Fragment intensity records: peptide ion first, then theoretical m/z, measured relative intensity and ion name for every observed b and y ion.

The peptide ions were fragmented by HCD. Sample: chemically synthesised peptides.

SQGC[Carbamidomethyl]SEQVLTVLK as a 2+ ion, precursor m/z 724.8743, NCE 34
147.113 26 y1
216.098 78 b2
260.197 36 y2
273.119 28 b3
359.265 21 y3
433.150 5 b4
460.313 43 y4
573.397 32 y5
672.465 19 y6
777.283 2 b7
800.524 20 y7
876.352 3 b8
929.567 20 y8
989.436 2 b9
1016.599 48 y9
1176.629 19 y10
1233.651 100 y11

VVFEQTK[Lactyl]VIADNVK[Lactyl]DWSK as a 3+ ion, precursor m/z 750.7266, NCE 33
147.113 14 y1
159.090 8 immonium W
199.144 47 b2
234.145 28 y2
346.213 9 b3
417.721 3 y6++
420.224 42 y3
452.742 10 b7++
475.255 9 b4
502.277 5 b8++
535.251 50 y4
603.314 14 b5
624.317 2 y10++
704.361 18 b6
735.367 100 y5
758.406 5 b13++
834.436 25 y6
888.462 5 y14++
904.477 38 b7
948.479 29 y7
1003.546 24 b8
1063.505 56 y8
1116.630 2 b9
1134.543 78 y9
1247.627 42 y10
1346.695 14 y11
1546.811 3 y12
1647.859 2 y13

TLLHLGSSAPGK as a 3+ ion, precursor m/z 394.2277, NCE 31
147.113 49 y1
151.097 6 y3++
186.616 2 y4++
204.134 19 y2
215.139 29 b2
233.145 3 b4++
273.648 1 y6++
289.687 1 b5++
301.187 100 y3
328.223 1 b3
372.224 7 y4
405.229 6 b8++
427.230 68 y9++
459.256 8 y5
465.282 8 b4
483.772 42 y10++
489.274 1 b10++
540.314 16 y11++
546.288 12 y6
578.366 2 b5
603.310 53 y7
635.388 3 b6
716.394 52 y8
722.420 2 b7
809.452 3 b8
853.453 7 y9

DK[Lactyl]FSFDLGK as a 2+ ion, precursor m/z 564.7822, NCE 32
147.113 40 y1
204.134 41 y2
290.160 1 y5++
316.150 65 b2
317.218 34 y3
432.245 17 y4
463.219 21 b3
507.269 5 y8++
550.251 1 b4
579.314 19 y5
666.346 44 y6
697.319 1 b5
813.414 100 y7
1013.530 1 y8

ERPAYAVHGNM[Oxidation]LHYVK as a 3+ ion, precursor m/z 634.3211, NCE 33
147.113 72 y1
246.181 28 y2
286.151 23 b2
344.674 5 b6++
409.245 18 y3
462.738 40 b8++
489.247 47 y8++
491.249 9 b9++
546.303 11 y4
548.270 19 b10++
557.777 14 y9++
617.304 8 b5
621.788 24 b11++
678.330 37 b12++
688.341 47 b6
724.361 8 y12++
746.859 35 b13++
787.410 100 b7
808.406 8 y14++
920.466 13 y7
924.469 50 b8
977.487 35 y8
1355.652 7 b12

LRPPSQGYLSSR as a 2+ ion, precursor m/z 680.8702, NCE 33
175.119 18 y1
270.192 40 b2
450.240 3 b8++
497.751 9 y9++
546.278 49 y10++
624.328 4 y11++
810.410 3 y7
897.442 3 y8
899.473 5 b8
994.495 8 y9
1012.557 4 b9
1091.548 100 y10
1186.621 5 b11

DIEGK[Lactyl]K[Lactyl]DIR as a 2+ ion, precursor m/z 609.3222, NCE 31
175.119 53 y1
229.118 73 b2
288.203 79 y2
308.153 2 b5++
358.161 7 b3
402.235 5 y5++
403.230 36 y3
430.745 1 y6++
465.724 3 b7++
495.267 8 y7++
522.266 5 b8++
603.346 35 y4
803.462 12 y5
815.415 4 b6
860.484 87 y6
930.441 5 b7
989.526 100 y7

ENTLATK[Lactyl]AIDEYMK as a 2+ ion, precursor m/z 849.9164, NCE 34
147.113 46 y1
244.093 55 b2
278.153 40 y2
345.140 75 b3
441.217 51 y3
458.225 6 b4
529.262 4 b5
570.259 50 y4
630.309 4 b6
685.286 63 y5
798.370 46 y6
869.407 78 y7
1069.523 46 y8
1170.571 86 y9
1241.608 100 y10
1354.692 19 y11
1455.740 6 y12

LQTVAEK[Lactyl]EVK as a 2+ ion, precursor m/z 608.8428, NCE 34
147.113 15 y1
242.150 48 b2
246.181 9 y2
343.198 12 b3
375.224 7 y3
388.213 1 y6++
437.748 1 y7++
575.340 23 y4
704.383 19 y5
775.420 68 y6
874.488 31 y7
975.536 100 y8

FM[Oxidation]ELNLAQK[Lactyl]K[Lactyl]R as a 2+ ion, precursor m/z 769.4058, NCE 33
175.119 52 y1
295.111 78 b2
375.235 20 y2
424.154 58 b3
537.238 11 b4
575.351 30 y3
703.410 39 y4
774.447 100 y5
887.531 36 y6
1001.574 71 y7
1114.658 36 y8
1243.700 46 y9

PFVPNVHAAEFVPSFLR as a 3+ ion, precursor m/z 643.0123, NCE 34
175.119 17 y1
218.139 11 y3++
245.128 100 b2
288.203 2 y2
310.182 7 y5++
344.197 19 b3
396.214 13 b7++
431.732 6 b8++
435.271 3 y3
467.251 4 b9++
522.303 7 y4
531.772 7 b10++
555.293 4 b5
605.306 4 b11++
619.356 67 y5
637.338 18 y11++
654.361 7 b6
686.872 3 y12++
718.425 15 y6
743.894 3 y13++
791.420 1 b7
792.420 34 y14++
841.954 8 y15++
865.493 24 y7
933.494 2 b9
994.536 25 y8
1062.537 3 b10
1065.573 56 y9
1136.610 62 y10
1209.605 4 b11
1273.669 26 y11
1372.737 4 y12
1486.780 3 y13
1583.833 2 y14

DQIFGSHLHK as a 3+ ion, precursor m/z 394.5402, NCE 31
147.113 75 y1
199.132 1 y3++
244.093 74 b2
267.661 2 y4++
284.172 17 y2
311.177 10 y5++
339.688 38 y6++
357.177 17 b3
413.222 100 y7++
469.764 24 y8++
534.315 4 y4
561.267 4 b5
621.347 8 y5
678.368 56 y6
785.358 1 b7
825.437 23 y7
938.521 1 y8

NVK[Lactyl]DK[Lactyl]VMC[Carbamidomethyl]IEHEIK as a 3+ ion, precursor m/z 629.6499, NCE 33
147.113 97 y1
214.119 94 b2
260.197 73 y2
389.239 29 y3
414.235 63 b3
526.298 100 y4
529.262 25 b4
655.341 96 y5
729.378 50 b5
768.425 84 y6
828.446 29 b6
870.918 16 b13++